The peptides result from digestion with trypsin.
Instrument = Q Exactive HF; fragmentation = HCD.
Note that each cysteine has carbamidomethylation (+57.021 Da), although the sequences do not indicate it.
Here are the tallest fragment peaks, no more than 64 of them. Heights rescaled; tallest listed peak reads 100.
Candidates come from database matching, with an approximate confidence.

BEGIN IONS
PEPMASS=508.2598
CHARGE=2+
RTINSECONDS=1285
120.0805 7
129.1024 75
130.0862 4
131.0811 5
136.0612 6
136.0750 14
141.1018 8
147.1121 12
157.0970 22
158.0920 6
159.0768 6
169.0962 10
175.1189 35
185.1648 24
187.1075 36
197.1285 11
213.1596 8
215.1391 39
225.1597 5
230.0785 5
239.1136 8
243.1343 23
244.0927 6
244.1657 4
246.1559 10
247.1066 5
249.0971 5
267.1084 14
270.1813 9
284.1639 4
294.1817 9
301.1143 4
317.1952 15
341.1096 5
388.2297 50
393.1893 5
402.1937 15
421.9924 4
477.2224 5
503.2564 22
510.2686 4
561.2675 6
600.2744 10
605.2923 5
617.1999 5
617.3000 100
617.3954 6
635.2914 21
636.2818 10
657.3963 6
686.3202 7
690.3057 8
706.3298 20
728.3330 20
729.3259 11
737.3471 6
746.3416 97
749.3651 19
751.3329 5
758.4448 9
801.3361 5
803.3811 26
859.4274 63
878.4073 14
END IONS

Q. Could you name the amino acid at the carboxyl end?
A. Arginine, R.

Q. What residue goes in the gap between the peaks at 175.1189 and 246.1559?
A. The two peaks differ by 71.0370; this matches alanine (A), residue mass 71.0371.

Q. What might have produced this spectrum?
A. GVLENDAAAR (0.99)

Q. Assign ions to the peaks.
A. y1 +R (175.1189), y2 +A (246.1559), y3 +A (317.1952), y4 +A (388.2297), y5 +D (503.2564), y6 +N (617.3000), y7 +E (746.3416), y8 +L (859.4274), b2 +GV (157.0970), b3 +L (270.1813), y1-17 (158.0920), y6-17 (600.2744), y7-18 (728.3330), a2 (129.1024), internal-VL-28 (185.1648), internal-VL (213.1596), internal-LE-28 (215.1391), internal-ND (230.0785), internal-LE (243.1343), internal-EN (244.0927), internal-NDA (301.1143)

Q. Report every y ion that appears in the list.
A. y1, y2, y3, y4, y5, y6, y7 and y8.

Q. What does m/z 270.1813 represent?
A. m/z 270.1813 corresponds to b3, i.e. the first 3 residues (GVL), charge 1+.